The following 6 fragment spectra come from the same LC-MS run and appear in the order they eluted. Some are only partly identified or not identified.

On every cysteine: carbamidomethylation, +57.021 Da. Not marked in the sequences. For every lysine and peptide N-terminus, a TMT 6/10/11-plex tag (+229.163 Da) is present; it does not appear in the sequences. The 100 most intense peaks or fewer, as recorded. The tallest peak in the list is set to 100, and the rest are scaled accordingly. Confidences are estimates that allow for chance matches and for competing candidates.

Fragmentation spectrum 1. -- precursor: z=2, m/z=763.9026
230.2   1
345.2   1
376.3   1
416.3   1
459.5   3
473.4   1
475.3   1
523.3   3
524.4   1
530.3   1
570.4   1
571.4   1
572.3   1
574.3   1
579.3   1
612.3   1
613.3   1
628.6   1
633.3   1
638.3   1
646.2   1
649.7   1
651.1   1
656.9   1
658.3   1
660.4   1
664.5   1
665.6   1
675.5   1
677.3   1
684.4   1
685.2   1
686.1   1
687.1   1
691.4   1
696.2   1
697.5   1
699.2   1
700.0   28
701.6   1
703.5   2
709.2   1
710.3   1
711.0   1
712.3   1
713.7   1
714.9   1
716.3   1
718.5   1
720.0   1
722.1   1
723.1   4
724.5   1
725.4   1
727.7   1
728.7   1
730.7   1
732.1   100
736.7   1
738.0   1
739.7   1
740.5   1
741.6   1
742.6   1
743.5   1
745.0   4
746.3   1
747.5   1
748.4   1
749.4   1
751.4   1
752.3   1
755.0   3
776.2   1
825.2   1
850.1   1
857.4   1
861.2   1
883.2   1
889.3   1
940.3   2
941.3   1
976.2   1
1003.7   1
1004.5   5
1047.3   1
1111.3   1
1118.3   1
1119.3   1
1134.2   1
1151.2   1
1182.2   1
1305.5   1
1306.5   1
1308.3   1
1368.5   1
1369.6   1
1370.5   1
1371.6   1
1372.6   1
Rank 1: DAGGM[+15.9949]VIDM[+15.9949]K
Reliability: weak
Peak labels: 523.3 = y_2; 524.4 = y_2 iso1; 755.0 = prec-H2O 2+; 1004.5 = b_8

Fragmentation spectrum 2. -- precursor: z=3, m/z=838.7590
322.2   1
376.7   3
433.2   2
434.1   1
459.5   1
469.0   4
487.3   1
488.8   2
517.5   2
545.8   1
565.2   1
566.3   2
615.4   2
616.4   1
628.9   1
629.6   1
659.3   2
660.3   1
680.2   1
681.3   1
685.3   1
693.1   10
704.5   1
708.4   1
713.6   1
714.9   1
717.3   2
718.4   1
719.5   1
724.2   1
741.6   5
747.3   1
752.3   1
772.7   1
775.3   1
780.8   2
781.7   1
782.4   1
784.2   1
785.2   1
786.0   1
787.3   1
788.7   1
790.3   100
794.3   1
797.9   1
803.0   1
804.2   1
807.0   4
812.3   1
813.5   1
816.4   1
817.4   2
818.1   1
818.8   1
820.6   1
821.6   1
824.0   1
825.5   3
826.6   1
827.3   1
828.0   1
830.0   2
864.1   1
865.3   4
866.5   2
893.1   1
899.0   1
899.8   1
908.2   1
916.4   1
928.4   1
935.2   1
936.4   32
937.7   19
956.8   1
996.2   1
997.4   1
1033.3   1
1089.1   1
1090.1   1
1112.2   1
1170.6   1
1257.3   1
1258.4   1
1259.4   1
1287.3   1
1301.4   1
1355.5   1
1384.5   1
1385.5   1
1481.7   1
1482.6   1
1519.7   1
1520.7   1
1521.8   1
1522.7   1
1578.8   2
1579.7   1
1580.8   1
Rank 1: SGLQHLAPPPPTPGAPCSESER
Reliability: strong
Modified residues: only the fixed ones
Elemental formula: C105[13C]4H173N30[15N]O35S
Mass error: +0.6 ppm
From protein: Diacylglycerol kinase zeta (DGKZ, Q13574)
Location: 60-81
Peak labels: 376.7 = b_5 2+; 469.0 = b_7 2+; 615.4 = b_4; 616.4 = b_4 iso1; 693.1 = y_13 2+; 741.6 = y_14 2+; 790.3 = b_14 2+ or y_15 2+; 825.5 = y_16 2+; 865.3 = b_6; 866.5 = b_6 iso1; 936.4 = b_7

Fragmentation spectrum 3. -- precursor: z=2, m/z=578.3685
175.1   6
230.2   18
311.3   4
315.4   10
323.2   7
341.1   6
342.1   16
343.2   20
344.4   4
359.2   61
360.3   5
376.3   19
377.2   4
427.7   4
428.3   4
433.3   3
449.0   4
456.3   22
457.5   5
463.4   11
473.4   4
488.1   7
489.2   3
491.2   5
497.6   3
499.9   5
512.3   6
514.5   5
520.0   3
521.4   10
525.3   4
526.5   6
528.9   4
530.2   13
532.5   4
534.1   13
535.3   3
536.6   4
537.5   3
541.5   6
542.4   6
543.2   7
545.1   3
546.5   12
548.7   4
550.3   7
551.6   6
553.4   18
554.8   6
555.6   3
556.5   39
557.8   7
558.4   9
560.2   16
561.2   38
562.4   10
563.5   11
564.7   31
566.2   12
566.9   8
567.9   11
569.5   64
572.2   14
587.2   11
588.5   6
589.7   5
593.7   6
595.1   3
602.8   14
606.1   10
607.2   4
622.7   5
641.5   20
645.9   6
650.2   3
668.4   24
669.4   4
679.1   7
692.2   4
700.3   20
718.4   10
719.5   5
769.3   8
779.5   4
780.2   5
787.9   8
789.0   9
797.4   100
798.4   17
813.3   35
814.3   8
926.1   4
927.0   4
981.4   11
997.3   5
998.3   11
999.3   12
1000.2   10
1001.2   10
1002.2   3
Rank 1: LLLVEPSR
Reliability: very strong
Modified residues: only the fixed ones
Elemental formula: C50[13C]4H95N12[15N]O14
Mass error: -0.1 ppm
From protein: Origin recognition complex subunit 1 (ORC1, Q13415)
Location: 831-838
Peak labels: 175.1 = y_1; 315.4 = a_1; 341.1 = y_3-H2O; 343.2 = b_1; 359.2 = y_3; 360.3 = y_3 iso1; 428.3 = a_2; 456.3 = b_2; 457.5 = b_2 iso1; 541.5 = a_3; 587.2 = y_5; 668.4 = b_4; 669.4 = b_4 iso1; 700.3 = y_6; 779.5 = b_5-H2O; 797.4 = b_5; 798.4 = b_5 iso1; 813.3 = y_7; 814.3 = y_7 iso1; 981.4 = b_7

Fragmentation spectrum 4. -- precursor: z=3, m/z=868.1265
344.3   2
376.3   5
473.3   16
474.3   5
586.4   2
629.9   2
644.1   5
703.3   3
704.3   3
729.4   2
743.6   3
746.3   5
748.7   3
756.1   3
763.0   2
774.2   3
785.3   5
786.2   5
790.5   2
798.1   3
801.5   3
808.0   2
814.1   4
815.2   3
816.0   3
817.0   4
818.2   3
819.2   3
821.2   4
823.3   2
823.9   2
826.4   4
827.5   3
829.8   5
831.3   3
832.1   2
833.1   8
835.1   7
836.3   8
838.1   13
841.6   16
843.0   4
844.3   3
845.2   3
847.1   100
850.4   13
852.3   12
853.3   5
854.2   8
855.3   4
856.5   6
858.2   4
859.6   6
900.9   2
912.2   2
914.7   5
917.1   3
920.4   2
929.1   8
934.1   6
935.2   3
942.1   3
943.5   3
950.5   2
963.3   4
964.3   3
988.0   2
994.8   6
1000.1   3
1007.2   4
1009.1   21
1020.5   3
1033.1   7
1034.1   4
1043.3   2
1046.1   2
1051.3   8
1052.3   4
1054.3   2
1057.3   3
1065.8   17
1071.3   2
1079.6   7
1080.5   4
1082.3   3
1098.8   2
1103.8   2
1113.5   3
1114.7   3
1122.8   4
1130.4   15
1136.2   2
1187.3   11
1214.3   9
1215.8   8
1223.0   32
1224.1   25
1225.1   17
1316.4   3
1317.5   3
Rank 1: NTGSNACVPRPCSLLCLPK
Reliability: very strong
Modified residues: only the fixed ones
Elemental formula: C104[13C]8H190N30[15N]2O32S3
Mass error: -0.7 ppm
From protein: Sortilin-related receptor (SORL1, Q92673)
Location: 1015-1033
Peak labels: 473.3 = y_2; 586.4 = y_3; 703.3 = b_5; 774.2 = b_6; 929.1 = b_15 2+; 1009.1 = b_16 2+; 1051.3 = y_16 2+; 1065.8 = b_17 2+; 1130.4 = b_9

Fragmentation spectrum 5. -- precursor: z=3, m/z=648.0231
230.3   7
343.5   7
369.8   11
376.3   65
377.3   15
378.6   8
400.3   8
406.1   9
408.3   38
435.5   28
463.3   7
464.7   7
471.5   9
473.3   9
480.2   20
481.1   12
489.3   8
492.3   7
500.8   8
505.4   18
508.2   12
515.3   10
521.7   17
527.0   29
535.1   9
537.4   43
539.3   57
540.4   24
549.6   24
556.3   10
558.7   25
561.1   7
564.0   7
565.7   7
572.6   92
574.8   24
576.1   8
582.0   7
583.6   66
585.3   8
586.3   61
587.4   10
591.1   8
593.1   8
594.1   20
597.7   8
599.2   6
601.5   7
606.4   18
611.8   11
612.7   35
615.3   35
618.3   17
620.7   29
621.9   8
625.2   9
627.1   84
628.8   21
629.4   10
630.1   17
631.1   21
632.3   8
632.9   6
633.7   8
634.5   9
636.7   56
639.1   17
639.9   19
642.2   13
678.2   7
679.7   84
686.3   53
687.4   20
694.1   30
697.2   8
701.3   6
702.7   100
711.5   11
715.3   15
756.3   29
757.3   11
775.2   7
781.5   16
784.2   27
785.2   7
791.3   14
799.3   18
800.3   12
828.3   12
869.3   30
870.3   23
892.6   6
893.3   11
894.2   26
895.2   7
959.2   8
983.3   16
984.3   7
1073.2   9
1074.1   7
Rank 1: AGSPTLLNCLM[+15.9949]YK
Reliability: very strong
Modified residues: oxidation on M11
Elemental formula: C80[13C]8H146N18[15N]2O24S2
Mass error: +0.3 ppm
From protein: Dolichyl-diphosphooligosaccharide--protein glycosyltransferase subunit STT3B (STT3B, Q8TCJ2)
Location: 707-719
Peak labels: 376.3 = y_1; 377.3 = y_1 iso1; 378.6 = b_6 2+; 400.3 = y_4 2+; 435.5 = b_7 2+; 492.3 = b_8 2+; 537.4 = y_6 2+; 539.3 = y_2; 540.4 = y_2 iso1; 572.6 = b_9 2+; 594.1 = y_7 2+; 625.2 = b_5-H2O; 628.8 = b_10 2+; 686.3 = y_3; 687.4 = y_3 iso1; 702.7 = b_11 2+; 756.3 = b_6; 757.3 = b_6 iso1; 799.3 = y_4

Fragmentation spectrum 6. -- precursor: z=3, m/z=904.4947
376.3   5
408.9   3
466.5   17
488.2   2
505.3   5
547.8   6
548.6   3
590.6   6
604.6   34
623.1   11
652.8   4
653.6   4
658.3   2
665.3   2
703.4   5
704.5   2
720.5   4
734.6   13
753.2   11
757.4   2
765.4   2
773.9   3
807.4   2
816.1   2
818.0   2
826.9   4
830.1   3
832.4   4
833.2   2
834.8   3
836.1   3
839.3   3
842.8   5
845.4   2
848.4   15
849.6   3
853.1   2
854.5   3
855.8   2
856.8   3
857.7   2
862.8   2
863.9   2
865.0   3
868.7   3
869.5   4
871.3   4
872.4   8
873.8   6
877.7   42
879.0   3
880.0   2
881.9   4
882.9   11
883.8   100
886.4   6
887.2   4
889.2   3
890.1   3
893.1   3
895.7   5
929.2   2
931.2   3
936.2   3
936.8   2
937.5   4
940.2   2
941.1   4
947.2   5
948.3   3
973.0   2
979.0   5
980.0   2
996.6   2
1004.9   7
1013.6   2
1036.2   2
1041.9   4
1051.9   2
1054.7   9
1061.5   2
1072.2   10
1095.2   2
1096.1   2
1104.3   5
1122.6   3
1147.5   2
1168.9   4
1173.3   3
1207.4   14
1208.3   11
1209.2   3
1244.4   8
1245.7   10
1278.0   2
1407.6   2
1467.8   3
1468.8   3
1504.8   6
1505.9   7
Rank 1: NKDDYIPYPSIDEVVEK
Reliability: very strong
Modified residues: only the fixed ones
Elemental formula: C115[13C]12H198N23[15N]3O38
Mass error: -1.9 ppm
From protein: Rap1 GTPase-activating protein 2 (RAP1GAP2, Q684P5)
Location: 81-97
Peak labels: 376.3 = y_1; 466.5 = b_4 2+; 505.3 = y_2; 604.6 = b_6 2+ or y_3; 623.1 = y_9 2+; 703.4 = y_4; 734.6 = b_8 2+; 753.2 = y_11 2+; 832.4 = y_5; 833.2 = y_5 iso1; 882.9 = b_11 2+; 1054.7 = b_14 2+; 1207.4 = b_6; 1208.3 = b_6 iso1; 1244.4 = y_9; 1467.8 = b_8; 1468.8 = b_8 iso1; 1504.8 = y_11; 1505.9 = y_11 iso1

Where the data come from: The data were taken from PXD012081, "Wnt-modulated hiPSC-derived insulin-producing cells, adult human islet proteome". The sample was prepared from Homo sapiens. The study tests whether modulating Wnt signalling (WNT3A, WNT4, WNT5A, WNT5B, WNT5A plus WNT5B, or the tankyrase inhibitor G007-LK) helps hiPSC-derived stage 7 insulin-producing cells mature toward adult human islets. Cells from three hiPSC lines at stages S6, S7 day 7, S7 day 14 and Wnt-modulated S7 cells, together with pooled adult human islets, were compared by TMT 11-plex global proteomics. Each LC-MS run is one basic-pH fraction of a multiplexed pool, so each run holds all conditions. Experimental condition: run type: fraction series; material: hiPSC-derived pancreatic endocrine cells and adult pancreatic islets (mixed in TMT pool); extract: basic pH reversed-phase peptide fraction. Proteins were cut into peptides with trypsin. Spectra from Orbitrap Fusion, fragmentation method CID. Low-resolution MS/MS; allow 0.5 m/z on fragment masses.